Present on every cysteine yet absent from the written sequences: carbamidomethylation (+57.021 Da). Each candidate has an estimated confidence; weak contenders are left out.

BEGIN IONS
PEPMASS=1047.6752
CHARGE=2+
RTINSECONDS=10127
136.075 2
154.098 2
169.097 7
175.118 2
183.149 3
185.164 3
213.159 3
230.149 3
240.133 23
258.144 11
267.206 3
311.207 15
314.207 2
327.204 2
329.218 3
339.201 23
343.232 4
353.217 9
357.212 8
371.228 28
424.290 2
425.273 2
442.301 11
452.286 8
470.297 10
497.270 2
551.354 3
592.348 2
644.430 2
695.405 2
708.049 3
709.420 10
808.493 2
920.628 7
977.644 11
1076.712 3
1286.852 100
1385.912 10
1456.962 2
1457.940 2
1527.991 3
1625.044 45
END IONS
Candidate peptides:
- IVTGVPAAVPIVGPPLVLILR, 99%
PTMs: none
Elemental formula: C101H176N24O23
Precursor mass error: +0.9 ppm
Intensity explained: 87%
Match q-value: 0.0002
Observed mass: 2093.336 Da
Residues the ladder does not order: I1-V2, P10-I11, P14-L20
Fragment ions: 169.097 [internal PA], 175.118 [y1], 185.164 [a2], 213.159 [b2], 240.133 [internal PAA], 258.144 [internal VTG], 314.207 [b3], 339.201 [internal VPAA], 343.232 [a4], 353.217 [b4-H2O], 357.212 [internal VTGV], 371.228 [b4], 442.301 [a5], 452.286 [b5-H2O], 470.297 [b5], 709.420 [b8], 808.493 [b9], 920.628 [y8], 977.644 [y9], 1076.712 [y10], 1286.852 [y12], 1385.912 [y13], 1456.962 [y14], 1527.991 [y15], 1625.044 [y16]

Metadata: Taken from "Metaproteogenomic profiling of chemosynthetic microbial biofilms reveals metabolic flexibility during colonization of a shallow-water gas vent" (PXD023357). Metaproteogenomic study of filamentous chemosynthetic microbial biofilms at a shallow-water CO2/H2S gas vent, comparing a young biofilm (grown 4 days on glass slides) with an established filament community on rocks. One sample of each stage was analysed by label-free metaproteomics, with metagenomes used for protein identification. Sample details: organism: microbial mat metagenome (Epsilon- and Gammaproteobacteria); material: filamentous microbial biofilm; setting: shallow-water marine gas vent, about 3 m depth; extract: total protein, Laemmli buffer and urea, in-gel trypsin digest; method: label-free nanoLC-MS/MS, C18, Q Exactive HF, data-dependent acquisition. Protease for the digest: trypsin.